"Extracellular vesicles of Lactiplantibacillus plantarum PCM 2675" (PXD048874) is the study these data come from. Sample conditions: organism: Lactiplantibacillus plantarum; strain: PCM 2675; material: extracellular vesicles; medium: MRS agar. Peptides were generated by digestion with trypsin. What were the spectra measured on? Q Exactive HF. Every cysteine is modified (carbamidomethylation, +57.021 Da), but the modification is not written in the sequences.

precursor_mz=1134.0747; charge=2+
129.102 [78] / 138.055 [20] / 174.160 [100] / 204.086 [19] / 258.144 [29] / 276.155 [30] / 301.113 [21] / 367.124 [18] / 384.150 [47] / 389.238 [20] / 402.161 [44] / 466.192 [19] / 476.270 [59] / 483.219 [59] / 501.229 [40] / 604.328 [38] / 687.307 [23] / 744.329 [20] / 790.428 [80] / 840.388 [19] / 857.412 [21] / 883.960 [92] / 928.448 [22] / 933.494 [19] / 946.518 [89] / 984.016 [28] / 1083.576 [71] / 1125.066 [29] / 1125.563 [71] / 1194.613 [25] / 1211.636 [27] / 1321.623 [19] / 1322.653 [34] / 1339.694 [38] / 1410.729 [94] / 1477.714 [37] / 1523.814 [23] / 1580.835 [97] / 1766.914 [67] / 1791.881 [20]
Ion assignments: 129.102 y1-H2O, 258.144 y2-H2O, 276.155 y2, 301.113 b3, 384.150 b4-H2O, 389.238 y3, 402.161 b4, 476.270 y4, 483.219 b5-H2O, 501.229 b5, 604.328 y5, 687.307 b6, 744.329 b7, 790.428 y7, 840.388 b8-NH3, 857.412 b8, 883.960 y16^2, 928.448 b9, 933.494 y17^2, 946.518 y9, 984.016 y18^2, 1083.576 y10, 1125.066 precursor-H2O^2, 1125.563 precursor-NH3^2, 1194.613 y11-NH3, 1211.636 y11, 1321.623 b12, 1339.694 y12, 1410.729 y13, 1477.714 b14, 1523.814 y14, 1580.835 y15, 1766.914 y16, 1791.881 b17
Candidates, best first:
1. ANDTVWGLAQQHGVSVQSIEK - 99%
Calculated mass: 2266.1342 Da; Matched intensity: 88%; Bonds covered: 15 of 20; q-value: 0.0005; Order not fixed by the main ion series: A1-D3, G13-V14, S15-V16, E20-K21